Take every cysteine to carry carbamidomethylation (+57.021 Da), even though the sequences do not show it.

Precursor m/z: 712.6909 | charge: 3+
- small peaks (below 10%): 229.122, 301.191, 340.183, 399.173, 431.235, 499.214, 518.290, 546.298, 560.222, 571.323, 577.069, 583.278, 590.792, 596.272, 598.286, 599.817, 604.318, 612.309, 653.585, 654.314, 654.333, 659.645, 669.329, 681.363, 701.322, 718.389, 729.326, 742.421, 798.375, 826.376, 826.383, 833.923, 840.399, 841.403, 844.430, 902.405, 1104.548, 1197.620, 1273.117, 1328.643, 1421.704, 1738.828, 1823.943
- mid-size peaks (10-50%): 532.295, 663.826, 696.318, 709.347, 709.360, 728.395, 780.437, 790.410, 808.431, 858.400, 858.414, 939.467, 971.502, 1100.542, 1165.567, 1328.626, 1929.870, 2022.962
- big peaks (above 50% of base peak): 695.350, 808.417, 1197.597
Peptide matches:
1) LPTSFYVMPELYYTHFK (prob. 99%)
Matched intensity: 56%
Bonds covered: 11 of 16
Order taken from the database: P2-F5, H15-K17
Peak annotations:
* 1197.597 = y9
* 695.350 = y5
* 808.417 = b7
* 2022.962 = y16
* 858.414 = y6
* 971.502 = y7
* 709.360 = b6
* 1100.542 = y8
* 939.467 = b8
* 1328.626 = y10
* 1165.567 = b10
* 532.295 = y4
* 790.410 = b7-H2O
* 596.272 = PTSFY internal
* 681.363 = a6
* 546.298 = b5
* 841.403 = y6-NH3
* 590.792 = y9-NH3++
* 840.399 = y6-H2O
* 431.235 = y3

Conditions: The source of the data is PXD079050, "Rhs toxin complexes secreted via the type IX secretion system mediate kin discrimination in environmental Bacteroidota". Source organism: Chryseobacterium nematophagum. Peptides were generated by digestion with trypsin. Acquired on timsTOF HT.